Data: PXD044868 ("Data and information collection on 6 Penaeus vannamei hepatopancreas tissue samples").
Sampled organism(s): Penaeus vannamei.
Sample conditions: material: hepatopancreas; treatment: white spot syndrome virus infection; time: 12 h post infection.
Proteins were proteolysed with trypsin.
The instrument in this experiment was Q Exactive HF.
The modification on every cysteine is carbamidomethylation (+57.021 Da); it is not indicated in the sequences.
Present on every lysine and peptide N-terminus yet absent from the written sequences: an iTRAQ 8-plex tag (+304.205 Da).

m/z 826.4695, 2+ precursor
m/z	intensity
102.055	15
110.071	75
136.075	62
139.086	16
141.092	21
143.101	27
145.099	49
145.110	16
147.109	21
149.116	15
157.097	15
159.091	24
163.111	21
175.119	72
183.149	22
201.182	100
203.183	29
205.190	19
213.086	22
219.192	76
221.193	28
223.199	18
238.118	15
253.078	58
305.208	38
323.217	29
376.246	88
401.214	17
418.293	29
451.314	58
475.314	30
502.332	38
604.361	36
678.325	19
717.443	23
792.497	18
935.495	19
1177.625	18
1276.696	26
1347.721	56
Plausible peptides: {"AVEIFGNDITLR": "near certain"}
Chemical formula: C67[13C]7H122N19[15N]O22 | Precursor error: -0.2 ppm | Intensity explained: 31% | Source protein: Putative basement membrane-specific heparan sulfate proteoglycan core protein isoform X11 (C7M84_005268, A0A3R7SUV3) | Protein's organism: Penaeus vannamei | Precursor neutral mass: 1650.924 Da | Cleavage: one end was not made by the enzyme | Stretches of unproven order: F5-D8, I9-L11
Peak labels: 376.246 b1, 175.119 y1, 1347.721 b10-NH3, 502.332 y4, 604.361 b3, 475.314 b2, 1276.696 y11, 717.443 b4, 935.495 y8, 1177.625 y10, 102.055 immonium E